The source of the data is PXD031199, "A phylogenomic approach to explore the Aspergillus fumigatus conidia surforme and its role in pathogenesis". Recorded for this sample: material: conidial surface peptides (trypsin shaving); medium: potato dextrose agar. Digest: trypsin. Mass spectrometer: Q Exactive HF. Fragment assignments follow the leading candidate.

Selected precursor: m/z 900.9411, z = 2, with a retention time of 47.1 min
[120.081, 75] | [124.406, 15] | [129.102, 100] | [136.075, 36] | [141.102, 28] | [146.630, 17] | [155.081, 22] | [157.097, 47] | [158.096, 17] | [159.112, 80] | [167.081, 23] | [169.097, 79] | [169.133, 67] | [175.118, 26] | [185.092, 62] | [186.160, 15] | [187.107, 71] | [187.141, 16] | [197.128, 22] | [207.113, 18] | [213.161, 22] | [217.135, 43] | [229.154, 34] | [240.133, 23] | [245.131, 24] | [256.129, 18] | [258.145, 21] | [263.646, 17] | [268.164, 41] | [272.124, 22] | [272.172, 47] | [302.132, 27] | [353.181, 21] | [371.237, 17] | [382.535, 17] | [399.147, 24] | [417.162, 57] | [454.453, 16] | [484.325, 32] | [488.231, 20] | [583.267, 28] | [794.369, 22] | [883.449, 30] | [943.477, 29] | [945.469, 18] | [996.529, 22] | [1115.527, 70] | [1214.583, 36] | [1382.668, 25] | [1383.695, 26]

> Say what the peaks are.
F immonium = 120.08, y1 = 175.12, a2 = 207.11, internal-SPA = 256.13, internal-PAV = 268.16, internal-SPS = 272.12, y2 = 272.17, internal-PSPA = 353.18, y3 = 371.24, y4 = 484.33, y8 = 943.48, y10 = 1115.53, y11 = 1214.58, y13 = 1382.67

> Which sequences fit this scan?
* FSPSPAVGDSQEDIVPR | firm

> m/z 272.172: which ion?
m/z 272.172 is identified as y2, representing the last 2 residues (PR), charge 1+.

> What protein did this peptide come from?
Mannosyl-oligosaccharide glucosidase (IFM60648_07330, A0ABQ1ANT4, Aspergillus lentulus), residues 254 to 270.